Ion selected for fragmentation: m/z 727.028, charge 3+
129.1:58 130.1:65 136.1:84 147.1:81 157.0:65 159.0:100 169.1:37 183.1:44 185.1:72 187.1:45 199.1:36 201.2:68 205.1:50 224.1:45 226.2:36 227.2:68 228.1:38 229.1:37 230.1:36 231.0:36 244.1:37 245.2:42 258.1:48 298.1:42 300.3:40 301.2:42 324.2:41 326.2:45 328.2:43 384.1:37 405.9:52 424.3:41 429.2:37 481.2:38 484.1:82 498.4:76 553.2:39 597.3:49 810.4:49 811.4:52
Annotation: no ion series assigned
Candidate sequences: unidentified

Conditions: Taxon: Mus musculus. Spectra from Orbitrap Fusion Lumos. Fragment m/z values are accurate only to about 0.5.